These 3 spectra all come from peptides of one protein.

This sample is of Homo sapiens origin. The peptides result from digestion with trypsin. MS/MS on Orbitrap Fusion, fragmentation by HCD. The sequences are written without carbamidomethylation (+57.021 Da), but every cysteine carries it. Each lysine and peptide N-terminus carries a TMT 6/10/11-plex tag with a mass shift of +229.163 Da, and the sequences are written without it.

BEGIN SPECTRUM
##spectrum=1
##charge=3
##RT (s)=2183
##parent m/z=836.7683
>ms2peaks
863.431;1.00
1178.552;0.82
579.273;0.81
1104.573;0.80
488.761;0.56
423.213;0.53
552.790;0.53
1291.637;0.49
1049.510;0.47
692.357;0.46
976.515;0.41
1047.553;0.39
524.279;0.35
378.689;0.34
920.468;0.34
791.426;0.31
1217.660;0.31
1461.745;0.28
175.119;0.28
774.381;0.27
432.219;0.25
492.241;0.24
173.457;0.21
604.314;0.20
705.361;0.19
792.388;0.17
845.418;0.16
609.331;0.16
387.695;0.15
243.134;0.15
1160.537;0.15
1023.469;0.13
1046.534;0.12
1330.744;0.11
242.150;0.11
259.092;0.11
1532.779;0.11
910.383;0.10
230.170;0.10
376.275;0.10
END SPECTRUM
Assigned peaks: y1 at 175.119, cleaved tag at 230.170, int. LAG at 242.150, int. LE at 243.134, int. EE at 259.092, y4 at 492.241, y5 at 579.273, b4 at 604.314, y6 at 692.357, b5 at 705.361, b6-H2O at 774.381, y7 at 791.426, b6 at 792.388, b7-H2O at 845.418, b7 at 863.431, y8 at 920.468, b8 at 976.515, b9 at 1047.553, y9 at 1049.510, b10 at 1104.573, y10-H2O at 1160.537, y10 at 1178.552, b11 at 1217.660, y11 at 1291.637, b12 at 1330.744, y13 at 1461.745, y14 at 1532.779
Potential peptides:
* SSEATSALAGLLEEEVLSTTDR: 0.99

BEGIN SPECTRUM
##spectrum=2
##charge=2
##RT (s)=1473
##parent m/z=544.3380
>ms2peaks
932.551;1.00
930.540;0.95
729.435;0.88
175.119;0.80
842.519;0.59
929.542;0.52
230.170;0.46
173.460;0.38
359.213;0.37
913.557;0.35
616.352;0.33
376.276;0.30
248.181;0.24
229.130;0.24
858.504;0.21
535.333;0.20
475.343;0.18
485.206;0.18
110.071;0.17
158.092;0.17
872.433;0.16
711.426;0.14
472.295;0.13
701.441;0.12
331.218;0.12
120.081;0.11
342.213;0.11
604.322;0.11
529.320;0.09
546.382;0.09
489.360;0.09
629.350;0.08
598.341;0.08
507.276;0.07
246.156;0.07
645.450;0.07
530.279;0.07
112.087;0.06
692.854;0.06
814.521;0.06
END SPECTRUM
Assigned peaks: immonium R-NH3 at 112.087, y1-NH3 at 158.092, y1 at 175.119, y2-NH3 at 229.130, cleaved tag at 230.170, y2 at 246.156, a1 at 331.218, y3-NH3 at 342.213, b1 at 359.213, b2 at 472.295, b3 at 529.320, precursor-H2O^2+ at 535.333, b4-H2O at 598.341, b4 at 616.352, a5 at 701.441, b5-H2O at 711.426, b5 at 729.435, a6 at 814.521, b6 at 842.519, b7 at 913.557
Potential peptides:
* EIGSLLAR: 0.99
Another precursor seems to contribute: NDAVNEIVAVK (3+, m/z 543.99): y1 at 376.276, y2 at 475.343, b3 at 530.279, y3 at 546.382, b4 at 629.350, y4 at 645.450, b6 at 872.433

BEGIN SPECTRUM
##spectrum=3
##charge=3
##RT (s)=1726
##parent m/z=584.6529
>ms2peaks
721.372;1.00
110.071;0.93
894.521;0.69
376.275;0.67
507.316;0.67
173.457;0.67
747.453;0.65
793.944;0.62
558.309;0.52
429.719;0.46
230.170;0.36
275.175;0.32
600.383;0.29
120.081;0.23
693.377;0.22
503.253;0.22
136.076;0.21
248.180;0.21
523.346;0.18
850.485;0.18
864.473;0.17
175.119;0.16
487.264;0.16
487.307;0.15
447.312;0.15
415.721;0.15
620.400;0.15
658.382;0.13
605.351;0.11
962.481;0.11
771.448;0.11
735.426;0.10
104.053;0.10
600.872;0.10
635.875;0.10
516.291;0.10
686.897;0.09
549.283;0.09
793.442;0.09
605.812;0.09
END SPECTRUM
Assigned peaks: immonium H at 110.071, immonium F at 120.081, immonium Y at 136.076, y1 at 175.119, cleaved tag at 230.170, b6^2+ at 429.719, b7^2+ at 503.253, y8^2+ at 516.291, b4 at 558.309, y5 at 600.383, a5 at 693.377, b5 at 721.372, y6 at 747.453, y7 at 894.521
Potential peptides:
* GAEAYHFFILAQR: 0.99

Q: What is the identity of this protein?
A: WD repeat-containing protein 35 (WDR35, Q9P2L0).

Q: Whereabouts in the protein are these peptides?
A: EIGSLLAR (912-919), SSEATSALAGLLEEEVLSTTDR (997-1018), GAEAYHFFILAQR (1026-1038).

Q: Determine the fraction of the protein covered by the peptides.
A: They cover 4% of the protein, 43 of its 1181 residues.